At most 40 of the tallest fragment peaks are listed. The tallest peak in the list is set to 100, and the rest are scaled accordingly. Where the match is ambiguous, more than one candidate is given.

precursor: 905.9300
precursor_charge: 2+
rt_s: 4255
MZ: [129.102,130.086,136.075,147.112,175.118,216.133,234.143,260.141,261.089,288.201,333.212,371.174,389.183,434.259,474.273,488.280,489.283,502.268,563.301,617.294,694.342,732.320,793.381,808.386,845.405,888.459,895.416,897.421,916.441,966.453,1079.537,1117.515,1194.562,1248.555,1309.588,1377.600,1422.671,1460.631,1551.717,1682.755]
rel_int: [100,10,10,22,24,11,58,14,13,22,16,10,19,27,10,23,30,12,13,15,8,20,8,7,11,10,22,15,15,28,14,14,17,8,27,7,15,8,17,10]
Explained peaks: 147.112 y1 | 234.143 y2 | 333.212 y3 | 434.259 y4 | 563.301 y5 | 694.342 y6 | 808.386 y7 | 895.416 y8 | 966.453 y9 | 1079.537 y10 | 1194.562 y11 | 1309.588 y12 | 1422.671 y13 | 1551.717 y14 | 1682.755 y15 | 260.141 b2 | 389.183 b3 | 502.268 b4 | 617.294 b5 | 732.320 b6 | 845.405 b7 | 916.441 b8 | 1117.515 b10 | 1248.555 b11 | 1377.600 b12 | 129.102 y1-H2O | 130.086 y1-NH3 | 216.133 y2-H2O | 371.174 b3-H2O | 1460.631 b13-H2O | 474.273 a4 | 897.421 p-NH3++ | 261.089 int(ME)
Candidate: KMEIDDLASNMETVSK (99%)
Modified residues: none
Calculated mass: 1809.8489 Da
Precursor error: -1.9 ppm
Explained intensity: 83%
Species: Mus musculus
Order not shown by the fragments: none

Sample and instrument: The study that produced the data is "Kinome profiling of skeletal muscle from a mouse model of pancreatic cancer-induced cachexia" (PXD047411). In terms of species, the sample is from Mus musculus. Experimental condition: strain: C57BL/6J; material: quadriceps muscle; extract: multiplexed kinase inhibitor bead enrichment. Protein digestion was performed with trypsin. These are HCD spectra acquired on Q Exactive HF.